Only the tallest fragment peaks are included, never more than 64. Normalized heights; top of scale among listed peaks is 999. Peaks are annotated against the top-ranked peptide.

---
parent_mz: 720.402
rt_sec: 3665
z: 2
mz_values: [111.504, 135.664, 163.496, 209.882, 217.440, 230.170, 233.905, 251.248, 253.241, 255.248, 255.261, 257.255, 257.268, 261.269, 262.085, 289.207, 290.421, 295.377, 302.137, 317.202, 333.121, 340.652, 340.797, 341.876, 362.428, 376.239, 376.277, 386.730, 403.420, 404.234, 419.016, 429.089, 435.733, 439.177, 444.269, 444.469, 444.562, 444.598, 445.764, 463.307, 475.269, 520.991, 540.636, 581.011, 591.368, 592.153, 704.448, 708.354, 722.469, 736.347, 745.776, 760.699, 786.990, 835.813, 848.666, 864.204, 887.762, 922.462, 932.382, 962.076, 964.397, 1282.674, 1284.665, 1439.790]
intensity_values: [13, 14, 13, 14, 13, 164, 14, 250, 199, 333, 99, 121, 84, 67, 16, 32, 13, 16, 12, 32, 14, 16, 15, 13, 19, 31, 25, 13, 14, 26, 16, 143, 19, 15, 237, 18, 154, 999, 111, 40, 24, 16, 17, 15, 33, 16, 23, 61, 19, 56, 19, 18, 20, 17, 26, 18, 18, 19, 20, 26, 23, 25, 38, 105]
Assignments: 230.170 [tag ion] | 289.207 [a1] | 317.202 [b1] | 376.239 [a2] | 376.277 [y1] | 404.234 [b2] | 463.307 [y2] | 475.269 [b3] | 591.368 [y3] | 704.448 [y4] | 708.354 [a5] | 736.347 [b5] | 1439.790 [p]
Leading candidate: [TMT6plex]-SSATC[Carbamidomethyl]LQSK[TMT6plex]
Assignment confidence: 90%
Alternatives: none in contention
Formula: C54[13C]8H108N14[15N]2O20S
Theoretical neutral mass: 1438.7856 Da
Explained intensity: 16%
Bond coverage: 7 of 8
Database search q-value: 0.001
From protein: Putative pyruvate dehydrogenase phosphatase isoenzyme 2 (A0A3Q2E3S3)
Residues: 120-128
Neutral mass: 1438.789 Da
Stretches of unproven order: T4-C5

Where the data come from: Sample source (organism): Cyprinodon variegatus. Sample details: run type: fraction series; material: liver; sex: male; TMT mix: 5 ethinyl estradiol 100 ng/L pools and 5 solvent control (DMSO) pools; time: 7 days exposure. Peptides were produced with trypsin as the protease. Note that the instrument was LTQ Orbitrap Elite.